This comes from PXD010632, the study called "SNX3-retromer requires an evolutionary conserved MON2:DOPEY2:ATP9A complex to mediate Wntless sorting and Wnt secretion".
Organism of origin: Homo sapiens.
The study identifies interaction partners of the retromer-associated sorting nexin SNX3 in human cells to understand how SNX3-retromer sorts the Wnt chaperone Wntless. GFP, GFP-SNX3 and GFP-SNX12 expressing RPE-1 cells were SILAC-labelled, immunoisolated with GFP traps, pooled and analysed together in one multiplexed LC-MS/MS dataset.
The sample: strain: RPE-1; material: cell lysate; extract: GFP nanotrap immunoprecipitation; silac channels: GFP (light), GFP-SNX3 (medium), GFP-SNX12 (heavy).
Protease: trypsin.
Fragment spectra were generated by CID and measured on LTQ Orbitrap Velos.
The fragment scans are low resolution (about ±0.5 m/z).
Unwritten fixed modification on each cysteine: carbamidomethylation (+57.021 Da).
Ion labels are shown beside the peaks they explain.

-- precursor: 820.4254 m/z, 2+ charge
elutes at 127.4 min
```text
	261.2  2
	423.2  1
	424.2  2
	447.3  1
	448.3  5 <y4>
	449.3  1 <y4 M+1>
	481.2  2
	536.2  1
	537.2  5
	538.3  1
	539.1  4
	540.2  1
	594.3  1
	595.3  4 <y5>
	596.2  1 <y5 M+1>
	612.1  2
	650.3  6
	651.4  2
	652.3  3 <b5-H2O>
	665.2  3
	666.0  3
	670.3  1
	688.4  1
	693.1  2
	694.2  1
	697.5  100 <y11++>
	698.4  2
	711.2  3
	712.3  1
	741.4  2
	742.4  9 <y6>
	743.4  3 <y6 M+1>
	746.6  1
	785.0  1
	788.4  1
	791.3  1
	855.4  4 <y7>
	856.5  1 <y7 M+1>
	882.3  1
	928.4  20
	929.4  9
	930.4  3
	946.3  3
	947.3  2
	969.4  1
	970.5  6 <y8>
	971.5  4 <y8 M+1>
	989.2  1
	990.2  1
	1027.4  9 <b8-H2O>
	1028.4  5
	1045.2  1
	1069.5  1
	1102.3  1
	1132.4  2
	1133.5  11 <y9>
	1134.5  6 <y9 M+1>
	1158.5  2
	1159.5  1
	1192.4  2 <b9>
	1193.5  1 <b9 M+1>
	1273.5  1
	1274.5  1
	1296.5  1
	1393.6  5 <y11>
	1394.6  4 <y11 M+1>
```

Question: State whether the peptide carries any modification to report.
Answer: Yes, it bears oxidation on M9 and a SILAC label on K13.

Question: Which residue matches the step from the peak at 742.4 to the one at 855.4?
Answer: The gap equals 113.0 and corresponds to leucine or isoleucine (L/I), which has a residue mass of 113.1.

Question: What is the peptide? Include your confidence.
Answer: FVPYYDLFM(+15.99)PSLK(+4.03)
How sure: high
Alternative assignments: FVPYYDIFM(+15.99)PSLK(+4.03) (very low)
I/L variants: identical fragment masses.

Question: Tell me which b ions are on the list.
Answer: b9.

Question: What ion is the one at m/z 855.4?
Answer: The ion at m/z 855.4 is y7, corresponding to the last 7 residues (LFMPSLK), charge 1+.